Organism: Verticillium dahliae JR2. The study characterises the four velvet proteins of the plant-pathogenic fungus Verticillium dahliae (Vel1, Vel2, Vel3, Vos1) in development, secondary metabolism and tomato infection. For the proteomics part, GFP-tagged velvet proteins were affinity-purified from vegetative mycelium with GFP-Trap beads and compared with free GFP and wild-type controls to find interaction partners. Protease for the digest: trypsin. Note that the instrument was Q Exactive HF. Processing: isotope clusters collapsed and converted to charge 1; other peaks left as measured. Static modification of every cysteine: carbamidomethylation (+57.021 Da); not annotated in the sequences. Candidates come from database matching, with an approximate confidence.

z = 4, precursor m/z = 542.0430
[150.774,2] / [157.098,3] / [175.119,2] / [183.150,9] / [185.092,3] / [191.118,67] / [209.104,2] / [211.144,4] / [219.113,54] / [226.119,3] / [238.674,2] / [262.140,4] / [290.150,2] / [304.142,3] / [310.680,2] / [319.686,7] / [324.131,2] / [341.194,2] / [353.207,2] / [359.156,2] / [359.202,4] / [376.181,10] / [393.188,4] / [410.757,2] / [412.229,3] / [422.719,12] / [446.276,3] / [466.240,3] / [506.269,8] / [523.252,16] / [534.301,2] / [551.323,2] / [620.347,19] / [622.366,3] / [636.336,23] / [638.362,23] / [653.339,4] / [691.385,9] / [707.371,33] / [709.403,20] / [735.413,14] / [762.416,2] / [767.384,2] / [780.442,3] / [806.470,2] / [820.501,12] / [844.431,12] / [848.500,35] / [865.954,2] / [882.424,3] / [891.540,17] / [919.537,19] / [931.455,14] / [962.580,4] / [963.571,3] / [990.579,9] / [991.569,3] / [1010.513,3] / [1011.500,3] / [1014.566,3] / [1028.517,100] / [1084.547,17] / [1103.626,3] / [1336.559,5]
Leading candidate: FAAPSRPLSPLPSHALFNDK (prob. 99%)
Chemical formula: C100H153N27O27 | Calculated monoisotopic mass: 2164.1429 Da | Explained intensity: 63% | Bond coverage: 10 of 19 | Protein's organism: Verticillium dahliae | Neutral mass: 2164.143 Da
Annotation: 157.098 int. PS-CO; 183.150 int. PL-CO; 185.092 int. PS; 191.118 a2; 209.104 int. HA; 211.144 int. PL; 219.113 b2; 262.140 y2; 290.150 b3; 341.194 int. PSR; 359.156 y3-NH3; 376.181 y3; 393.188 int. PSHA; 412.229 b8-NH3++; 422.719 y7++; 466.240 y8++; 506.269 int. PSHAL; 523.252 y4; 636.336 y5; 638.362 int. PSRPLS; 653.339 int. PSHALF; 707.371 y6; 844.431 y7; 931.455 y8; 1010.513 y9-H2O; 1011.500 y9-NH3; 1028.517 y9